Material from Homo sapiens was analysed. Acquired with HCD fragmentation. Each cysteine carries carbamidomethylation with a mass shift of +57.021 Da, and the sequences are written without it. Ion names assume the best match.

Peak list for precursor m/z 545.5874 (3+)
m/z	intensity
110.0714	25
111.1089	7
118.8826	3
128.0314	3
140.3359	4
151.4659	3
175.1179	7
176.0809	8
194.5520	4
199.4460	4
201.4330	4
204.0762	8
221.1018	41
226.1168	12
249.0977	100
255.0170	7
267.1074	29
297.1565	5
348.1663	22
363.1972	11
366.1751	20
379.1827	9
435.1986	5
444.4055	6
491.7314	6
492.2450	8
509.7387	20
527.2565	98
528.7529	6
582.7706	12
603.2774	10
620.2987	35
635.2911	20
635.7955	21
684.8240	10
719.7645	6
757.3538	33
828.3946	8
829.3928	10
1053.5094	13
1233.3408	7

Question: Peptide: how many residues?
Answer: It has 14 residues.

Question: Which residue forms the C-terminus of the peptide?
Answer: R (arginine).

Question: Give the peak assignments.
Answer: 175.1179 y1, 363.1972 y3, 492.2450 y4, 620.2987 y5, 757.3538 y6, 379.1827 y6²⁺, 828.3946 y7, 1053.5094 y9, 527.2565 y9²⁺, 635.2911 y11²⁺, 684.8240 y12²⁺, 267.1074 b2, 366.1751 b3, 603.2774 y5-NH3, 582.7706 y10-H2O²⁺, 249.0977 b2-H2O, 348.1663 b3-H2O, 435.1986 b4-H2O, 226.1168 PQ internal, 297.1565 PQA internal, 110.0714 H immonium, 635.7955 y11²⁺ iso1

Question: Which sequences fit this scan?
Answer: Q(deam)HVSEPQAHQESTR
Reliability: 0.99
Lower-ranked matches: -

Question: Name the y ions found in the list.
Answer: y1, y3, y4, y5, y6, y7, y9, y11 and y12.